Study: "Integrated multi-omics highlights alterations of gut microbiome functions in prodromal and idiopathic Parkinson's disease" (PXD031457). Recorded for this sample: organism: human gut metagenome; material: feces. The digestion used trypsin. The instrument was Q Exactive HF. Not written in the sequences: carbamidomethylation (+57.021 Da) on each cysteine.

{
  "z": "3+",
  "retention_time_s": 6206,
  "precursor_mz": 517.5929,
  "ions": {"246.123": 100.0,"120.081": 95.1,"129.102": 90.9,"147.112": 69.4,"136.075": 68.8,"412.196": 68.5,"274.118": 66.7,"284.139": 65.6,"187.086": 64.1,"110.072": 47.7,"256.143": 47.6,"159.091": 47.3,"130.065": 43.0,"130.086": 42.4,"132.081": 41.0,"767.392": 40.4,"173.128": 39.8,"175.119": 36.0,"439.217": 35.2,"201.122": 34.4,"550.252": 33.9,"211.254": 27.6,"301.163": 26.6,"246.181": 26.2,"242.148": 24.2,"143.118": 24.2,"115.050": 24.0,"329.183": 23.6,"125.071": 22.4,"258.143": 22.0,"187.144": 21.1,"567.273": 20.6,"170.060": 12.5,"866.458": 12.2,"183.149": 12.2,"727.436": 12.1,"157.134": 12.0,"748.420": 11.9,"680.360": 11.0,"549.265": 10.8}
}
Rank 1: SWPWQVSLQYEK
Conf.: 0.99
Mods: none | Chemical formula: C74H103N17O20 | Calculated monoisotopic mass: 1549.7565 Da | Error: +0.2 ppm | Explained intensity: 60% | Bond coverage: 7 of 11 | Precursor neutral mass: 1549.757 Da
Assigned peaks: 246.123 a2; 129.102 y1-H2O; 147.112 y1; 136.075 Y immonium; 412.196 int(PWQ); 274.118 b2; 284.139 y4^2; 159.091 W immonium; 130.086 y1-NH3; 767.392 y6; 173.128 int(SL-CO); 439.217 y3; 201.122 int(SL); 550.252 y4-NH3; 242.148 int(LQ); 329.183 int(SLQ); 258.143 y2-H2O; 567.273 y4; 866.458 y7; 680.360 y5; 549.265 y4-H2O